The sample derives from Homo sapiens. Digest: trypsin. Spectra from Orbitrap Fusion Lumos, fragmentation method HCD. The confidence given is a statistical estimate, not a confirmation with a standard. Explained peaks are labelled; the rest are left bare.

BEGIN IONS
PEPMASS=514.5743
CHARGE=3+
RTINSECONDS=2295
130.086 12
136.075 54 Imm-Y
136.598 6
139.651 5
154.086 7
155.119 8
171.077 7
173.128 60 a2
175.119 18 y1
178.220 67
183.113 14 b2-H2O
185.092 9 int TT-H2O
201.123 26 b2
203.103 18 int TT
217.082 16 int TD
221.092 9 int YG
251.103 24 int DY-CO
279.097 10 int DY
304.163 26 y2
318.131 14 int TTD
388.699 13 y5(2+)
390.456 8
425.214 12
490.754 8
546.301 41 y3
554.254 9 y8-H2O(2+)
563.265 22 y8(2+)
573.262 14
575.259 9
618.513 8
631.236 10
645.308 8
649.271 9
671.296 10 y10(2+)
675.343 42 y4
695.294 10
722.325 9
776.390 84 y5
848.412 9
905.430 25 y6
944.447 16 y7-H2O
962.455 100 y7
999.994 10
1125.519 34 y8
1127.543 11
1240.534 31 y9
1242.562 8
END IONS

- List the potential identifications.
  VTTDYGETEK(gg)ER (99%)

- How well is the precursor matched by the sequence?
  With a calculated m/z of 514.5741, the error comes to +0.4 ppm.

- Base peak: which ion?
  The ion y7 accounts for m/z 962.455: the last 7 residues (GETEKER), charge 1+.

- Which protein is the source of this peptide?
  E3 ubiquitin-protein ligase DZIP3 (DZIP3, Q86Y13), residues 739 to 750.